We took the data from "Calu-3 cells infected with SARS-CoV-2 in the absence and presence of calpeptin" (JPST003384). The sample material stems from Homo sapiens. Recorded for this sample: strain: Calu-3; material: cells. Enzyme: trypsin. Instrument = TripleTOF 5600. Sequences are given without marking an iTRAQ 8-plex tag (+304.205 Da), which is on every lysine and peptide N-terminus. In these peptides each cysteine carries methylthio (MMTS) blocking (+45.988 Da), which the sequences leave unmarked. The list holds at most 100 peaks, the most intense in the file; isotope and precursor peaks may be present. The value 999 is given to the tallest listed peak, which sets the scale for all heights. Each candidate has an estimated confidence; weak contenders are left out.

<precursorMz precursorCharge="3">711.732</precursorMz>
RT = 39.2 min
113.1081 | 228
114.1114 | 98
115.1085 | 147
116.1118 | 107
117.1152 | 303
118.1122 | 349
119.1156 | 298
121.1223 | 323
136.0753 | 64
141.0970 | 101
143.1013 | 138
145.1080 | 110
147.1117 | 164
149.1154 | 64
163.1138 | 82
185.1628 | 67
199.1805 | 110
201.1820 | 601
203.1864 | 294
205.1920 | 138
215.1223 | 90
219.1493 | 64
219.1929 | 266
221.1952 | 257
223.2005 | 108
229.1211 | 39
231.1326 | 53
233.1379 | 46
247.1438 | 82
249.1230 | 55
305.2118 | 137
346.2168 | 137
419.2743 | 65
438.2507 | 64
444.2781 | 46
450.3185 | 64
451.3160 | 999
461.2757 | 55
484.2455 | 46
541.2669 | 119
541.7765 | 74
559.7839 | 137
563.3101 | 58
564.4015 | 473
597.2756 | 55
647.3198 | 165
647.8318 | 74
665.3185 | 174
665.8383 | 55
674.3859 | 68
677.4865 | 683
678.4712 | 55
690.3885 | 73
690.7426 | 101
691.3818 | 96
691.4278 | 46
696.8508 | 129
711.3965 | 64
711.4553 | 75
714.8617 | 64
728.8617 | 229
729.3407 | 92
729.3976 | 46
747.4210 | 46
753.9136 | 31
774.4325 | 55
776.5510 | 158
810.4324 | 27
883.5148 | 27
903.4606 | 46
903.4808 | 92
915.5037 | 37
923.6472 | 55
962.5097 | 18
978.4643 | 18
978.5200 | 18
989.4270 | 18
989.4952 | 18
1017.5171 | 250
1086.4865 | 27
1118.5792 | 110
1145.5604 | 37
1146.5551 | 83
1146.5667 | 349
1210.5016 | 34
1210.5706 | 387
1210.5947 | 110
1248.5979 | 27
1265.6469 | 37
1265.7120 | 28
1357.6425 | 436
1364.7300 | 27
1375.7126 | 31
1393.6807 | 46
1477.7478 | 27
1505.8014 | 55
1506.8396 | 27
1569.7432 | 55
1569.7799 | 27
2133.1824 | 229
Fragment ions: 451.3160 = y1 +K | 564.4015 = y2 +I | 677.4865 = y3 +L | 776.5510 = y4 +V | 484.2455 = b5++ | 541.2669 = b6++ +N | 1210.5706 = b7 +E | 1357.6425 = b8 +F | 728.8617 = b9++ +V | 1569.7799 = b10 +L | 674.3859 = b3-NH3 | 903.4808 = b5-CH4SO | 1146.5667 = b7-CH4SO | 597.2756 = b7-NH3++ | 1505.8014 = b10-CH4SO | 2133.1824 = prec | 305.2118 = intact tag | 113.1081 = reporter | 114.1114 = reporter | 115.1085 = reporter | 116.1118 = reporter | 117.1152 = reporter | 118.1122 = reporter | 119.1156 = reporter | 121.1223 = reporter
Putative peptide: RTEM[+15.9949]ENEFVLIK
Conf.: near certain, 99%
Other candidates: -
PTMs: oxidation on M4
Elemental formula: C80[13C]14H157N23[15N]2O28S
Explained intensity: 50%
Cleavages seen: 7 of 11
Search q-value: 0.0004
Protein: Keratin, type II cytoskeletal 8 (KRT8, P05787)
Taxon: Homo sapiens
Measured neutral mass: 2132.174 Da
Order taken from the database: R1-E5